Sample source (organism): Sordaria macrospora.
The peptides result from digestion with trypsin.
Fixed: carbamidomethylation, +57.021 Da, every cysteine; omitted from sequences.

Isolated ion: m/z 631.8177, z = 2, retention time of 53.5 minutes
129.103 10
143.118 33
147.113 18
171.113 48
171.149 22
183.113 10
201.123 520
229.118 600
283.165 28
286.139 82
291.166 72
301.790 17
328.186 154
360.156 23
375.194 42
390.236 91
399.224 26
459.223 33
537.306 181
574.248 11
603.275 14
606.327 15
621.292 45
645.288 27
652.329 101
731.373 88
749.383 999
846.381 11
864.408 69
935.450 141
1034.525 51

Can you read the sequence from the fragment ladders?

Converting the precursor at m/z 631.8177 (2+) to neutral mass gives 1261.621 Da.

From a start of water plus a proton (19.018), the y ions read from the C-terminal end:
y1 147.113: +128.095 = K
y3 291.166: +144.053 = a gap that fits G + S (order open)
y4 390.236: +99.070 = V
y5 537.306: +147.070 = F
y6 652.329: +115.023 = a gap consistent with D
y7 749.383: +97.054 = P
y8 864.408: +115.025 = D
y9 935.450: +71.042 = A
y10 1034.525: +99.075 = V
Last y ion to MH+: 228.10 = a gap that fits D + L/I, or E + V, or M + P, or N + N (order open)

b series, read from the N-terminus, beginning at a proton (1.007):
b2 229.118: +228.111 = a gap that fits D + L/I, or E + V, or M + P (order open)
b3 328.186: +99.068 = V
b4 399.224: +71.038 = A

Reading, N- to C-terminus: <228.111>VADP<115.023>FV<144.053>K (unresolved stretches are given as masses).

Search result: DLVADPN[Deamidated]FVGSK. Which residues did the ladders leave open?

DL accounts for the 228.111 gap (calc. 228.111).
N[Deamidated] accounts for the 115.023 gap (calc. 115.027).
GS accounts for the 144.053 gap (calc. 144.053).
Total: 1261.619 Da calculated, 1261.621 Da from the precursor.

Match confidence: very high
Ions assigned: 129.103 is y1-H2O, 143.118 is VA-CO internal, 147.113 is y1, 171.113 is VA internal, 201.123 is a2, 229.118 is b2, 286.139 is VAD internal, 291.166 is y3, 328.186 is b3, 360.156 is PN[Deamidated]F internal, 375.194 is y7++, 390.236 is y4, 399.224 is b4, 459.223 is y9-H2O++, 537.306 is y5, 603.275 is PN[Deamidated]FVGS internal, 652.329 is y6, 731.373 is y7-H2O, 749.383 is y7, 864.408 is y8, 935.450 is y9, 1034.525 is y10